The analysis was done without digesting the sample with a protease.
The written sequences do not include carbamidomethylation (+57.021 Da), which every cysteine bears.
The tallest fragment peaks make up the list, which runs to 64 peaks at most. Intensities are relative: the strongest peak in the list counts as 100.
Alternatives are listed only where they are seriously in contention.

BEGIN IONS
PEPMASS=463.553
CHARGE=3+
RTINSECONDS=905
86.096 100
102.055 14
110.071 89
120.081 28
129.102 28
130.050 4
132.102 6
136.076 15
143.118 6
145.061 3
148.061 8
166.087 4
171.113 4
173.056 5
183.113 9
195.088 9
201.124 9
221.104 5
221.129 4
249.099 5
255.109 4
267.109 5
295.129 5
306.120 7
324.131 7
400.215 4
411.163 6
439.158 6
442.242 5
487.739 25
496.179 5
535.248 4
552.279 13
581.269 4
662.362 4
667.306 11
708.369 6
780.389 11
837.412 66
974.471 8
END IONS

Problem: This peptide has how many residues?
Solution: It has 12 residues.

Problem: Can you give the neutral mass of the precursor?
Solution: 1387.637 Da, i.e. (m/z − 1.00728) × 3.

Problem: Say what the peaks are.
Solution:
  148.06 y1 +E
  295.13 y2 +F
  552.28 y4 +RT
  667.31 y5 +D
  780.39 y6 +I
  837.41 y7 +G
  974.47 y8 +H
  487.74 y8^2+
  130.05 y1-18
  535.25 y4-17
  201.12 a2
  143.12 int GI-28
  145.06 int DG-28
  171.11 int GI
  173.06 int DG
  195.09 int HG
  249.10 int EH-18
  267.11 int EH
  306.12 int GEH-18
  324.13 int GEH
  439.16 int DGEH
  442.24 int GIDR
  86.10 immonium L/I
  102.06 immonium E
  110.07 immonium H
  120.08 immonium F

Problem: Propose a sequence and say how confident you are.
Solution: LDGEHGIDRTFE
How sure: almost certain, 99%
Alternative assignments: none close

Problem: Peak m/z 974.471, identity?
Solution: The signal at m/z 974.471 corresponds to y8, namely the last 8 residues (HGIDRTFE), charge 1+.

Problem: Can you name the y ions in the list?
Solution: y1, y2, y4, y5, y6, y7 and y8.

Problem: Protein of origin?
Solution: Fructose-bisphosphate aldolase (C3VVN9, Medicago sativa), residues 230 to 241.

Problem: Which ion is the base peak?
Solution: It is immonium L/I at m/z 86.096: the immonium ion of leucine or isoleucine.